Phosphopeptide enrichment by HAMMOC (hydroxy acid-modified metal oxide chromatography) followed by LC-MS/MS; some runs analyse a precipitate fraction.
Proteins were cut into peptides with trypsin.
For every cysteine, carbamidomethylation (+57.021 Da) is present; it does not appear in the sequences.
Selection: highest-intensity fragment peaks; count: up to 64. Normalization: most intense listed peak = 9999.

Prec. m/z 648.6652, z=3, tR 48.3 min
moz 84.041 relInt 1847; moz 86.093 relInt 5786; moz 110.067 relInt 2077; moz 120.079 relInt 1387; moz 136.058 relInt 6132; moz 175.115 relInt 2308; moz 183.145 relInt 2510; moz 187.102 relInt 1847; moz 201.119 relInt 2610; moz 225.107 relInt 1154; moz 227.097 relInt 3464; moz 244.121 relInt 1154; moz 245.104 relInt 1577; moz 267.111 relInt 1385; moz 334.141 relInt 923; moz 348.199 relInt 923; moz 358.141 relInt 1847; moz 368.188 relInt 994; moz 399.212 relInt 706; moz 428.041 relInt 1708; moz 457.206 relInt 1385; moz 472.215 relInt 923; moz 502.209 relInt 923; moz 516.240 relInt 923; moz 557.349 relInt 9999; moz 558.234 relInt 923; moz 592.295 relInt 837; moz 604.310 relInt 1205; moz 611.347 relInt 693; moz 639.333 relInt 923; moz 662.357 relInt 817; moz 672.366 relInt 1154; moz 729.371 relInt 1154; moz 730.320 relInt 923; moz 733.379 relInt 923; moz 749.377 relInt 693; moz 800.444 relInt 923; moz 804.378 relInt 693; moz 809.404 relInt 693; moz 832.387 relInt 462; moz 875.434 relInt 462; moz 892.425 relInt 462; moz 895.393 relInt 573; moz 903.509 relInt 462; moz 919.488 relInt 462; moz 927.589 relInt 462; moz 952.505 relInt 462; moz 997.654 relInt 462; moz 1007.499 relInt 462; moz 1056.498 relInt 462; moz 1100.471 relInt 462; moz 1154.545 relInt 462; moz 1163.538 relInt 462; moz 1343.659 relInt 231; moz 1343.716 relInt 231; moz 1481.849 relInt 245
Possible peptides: {"LSPEMVSADTLAGDPITAR": 0.90}
Modifications: none
Molecular formula: C82H138N22O30S
Mass error: +3.5 ppm
Intensity explained: 42%
Cleavages seen: 7 of 18
Stretches of unproven order: L1-S2, P3-M5, V6-L11, P15-A18
Peak labels: 84.041 -> Imm-E-H2O, 86.093 -> a1, 175.115 -> y1, 201.119 -> b2, 358.141 -> internal-PEM, 457.206 -> internal-PEMV, 557.349 -> y5, 558.234 -> b5, 592.295 -> y12-NH3++, 639.333 -> b6-H2O, 672.366 -> y6, 729.371 -> y7, 800.444 -> y8